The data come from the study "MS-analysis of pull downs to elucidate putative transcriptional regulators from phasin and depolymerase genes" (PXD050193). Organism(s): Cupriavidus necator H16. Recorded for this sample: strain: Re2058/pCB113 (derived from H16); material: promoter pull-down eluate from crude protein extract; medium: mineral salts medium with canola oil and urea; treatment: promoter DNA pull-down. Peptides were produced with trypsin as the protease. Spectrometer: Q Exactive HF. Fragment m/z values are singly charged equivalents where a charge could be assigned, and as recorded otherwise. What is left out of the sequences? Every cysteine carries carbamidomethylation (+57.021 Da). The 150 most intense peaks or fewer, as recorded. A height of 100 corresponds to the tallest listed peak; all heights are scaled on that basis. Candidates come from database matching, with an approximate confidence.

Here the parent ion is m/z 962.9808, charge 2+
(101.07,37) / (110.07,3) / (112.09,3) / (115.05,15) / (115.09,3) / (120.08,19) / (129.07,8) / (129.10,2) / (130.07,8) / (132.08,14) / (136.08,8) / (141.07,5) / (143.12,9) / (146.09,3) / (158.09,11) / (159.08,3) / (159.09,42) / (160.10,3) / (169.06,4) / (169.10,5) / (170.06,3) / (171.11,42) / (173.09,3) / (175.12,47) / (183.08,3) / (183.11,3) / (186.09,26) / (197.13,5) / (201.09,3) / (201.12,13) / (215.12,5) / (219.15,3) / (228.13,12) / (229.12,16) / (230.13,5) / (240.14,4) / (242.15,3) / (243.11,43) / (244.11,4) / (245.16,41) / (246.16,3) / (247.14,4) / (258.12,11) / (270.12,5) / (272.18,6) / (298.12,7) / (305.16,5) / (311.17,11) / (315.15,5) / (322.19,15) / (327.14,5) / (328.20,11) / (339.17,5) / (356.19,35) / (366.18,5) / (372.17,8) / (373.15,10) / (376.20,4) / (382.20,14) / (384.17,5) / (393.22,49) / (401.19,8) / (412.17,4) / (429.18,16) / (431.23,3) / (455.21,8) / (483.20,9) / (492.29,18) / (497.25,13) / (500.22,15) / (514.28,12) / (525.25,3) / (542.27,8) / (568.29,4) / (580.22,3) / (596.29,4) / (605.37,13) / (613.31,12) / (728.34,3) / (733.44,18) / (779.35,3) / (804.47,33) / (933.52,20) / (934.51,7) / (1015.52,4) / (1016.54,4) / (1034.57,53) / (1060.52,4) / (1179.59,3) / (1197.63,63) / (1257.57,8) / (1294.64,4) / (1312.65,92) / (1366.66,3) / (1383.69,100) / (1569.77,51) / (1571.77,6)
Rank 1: IGGQWADYTEAQLVAFR, probability 0.99
Modified residues: none; Molecular formula: C88H129N23O26; Calculated mass: 1923.9479 Da; Precursor error: -0.4 ppm; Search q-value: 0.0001; Source protein: C-type cytochrome (H16_A3451, Q0K652); Precursor neutral mass: 1923.947 Da
Peak assignments: y12 at 1383.69, y11 at 1312.65, y10 at 1197.63, y9 at 1034.57, y13 at 1569.77, y3 at 393.22, y1 at 175.12, internal-GGQ at 243.11, Imm-W at 159.09, b2 at 171.11, Imm-Q at 101.07, b4 at 356.19, y7 at 804.47, internal-GQ at 186.09, y8 at 933.52, Imm-F at 120.08, y4 at 492.29, y6 at 733.44, internal-GGQW at 429.18, internal-GG at 115.05, y2 at 322.19, y5 at 605.37, b3 at 228.13, b6 at 613.31, a5 at 514.28, a4 at 328.20, y1-NH3 at 158.09, internal-WA at 258.12, internal-WAD at 373.15, a2 at 143.12, b5 at 542.27, Imm-Y at 136.08, internal-GQW at 372.17, internal-WA-CO at 230.13, internal-QW at 315.15, y2-NH3 at 305.16, b4-NH3 at 339.17, y11-H2O at 1294.64, internal-GGQ 13C at 244.11, b6-NH3 at 596.29, y3-NH3 at 376.20, internal-EA-CO at 173.09, internal-EA-H2O at 183.08, b7 at 728.34, Imm-R-NH3 at 112.09, y12-NH3 at 1366.66, b5-NH3 at 525.25, internal-QL at 242.15, internal-EA at 201.09, Imm-W 13C at 160.10